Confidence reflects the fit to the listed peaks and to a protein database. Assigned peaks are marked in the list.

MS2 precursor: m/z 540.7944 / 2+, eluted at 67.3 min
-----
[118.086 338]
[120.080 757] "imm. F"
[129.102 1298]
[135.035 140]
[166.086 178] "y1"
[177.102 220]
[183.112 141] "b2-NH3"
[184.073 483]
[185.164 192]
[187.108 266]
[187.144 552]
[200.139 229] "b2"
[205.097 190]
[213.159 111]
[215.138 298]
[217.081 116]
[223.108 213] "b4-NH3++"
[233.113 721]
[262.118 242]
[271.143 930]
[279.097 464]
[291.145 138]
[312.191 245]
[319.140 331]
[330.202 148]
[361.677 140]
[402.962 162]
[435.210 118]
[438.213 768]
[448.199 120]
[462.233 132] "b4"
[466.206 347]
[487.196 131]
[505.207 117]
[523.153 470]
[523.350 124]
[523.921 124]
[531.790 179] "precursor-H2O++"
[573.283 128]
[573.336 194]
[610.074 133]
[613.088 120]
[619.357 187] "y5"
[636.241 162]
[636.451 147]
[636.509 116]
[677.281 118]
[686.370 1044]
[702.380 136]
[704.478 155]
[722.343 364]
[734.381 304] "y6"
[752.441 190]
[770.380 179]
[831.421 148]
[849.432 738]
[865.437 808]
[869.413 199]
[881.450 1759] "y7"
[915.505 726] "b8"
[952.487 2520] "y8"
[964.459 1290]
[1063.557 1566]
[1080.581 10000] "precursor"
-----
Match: KAFDRPSLF
Posterior probability: 0.99
PTMs: none; Calculated monoisotopic mass: 1079.5764 Da; Precursor error: -2.0 ppm; Source protein: Zinc finger protein 564 (ZNF564, Q8TBZ8); Organism: Homo sapiens; Precursor neutral mass: 1079.574 Da; Order not fixed by the main ion series: R5-L8

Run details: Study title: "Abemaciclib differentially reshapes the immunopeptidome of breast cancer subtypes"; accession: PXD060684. The sample analysed here came from Homo sapiens. Sample conditions: strain: CAMA-1; material: cell line; health: breast adenocarcinoma (HR+); treatment: abemaciclib. These are peptides measured without any protease digest. Measurements were performed with LTQ FT as the instrument.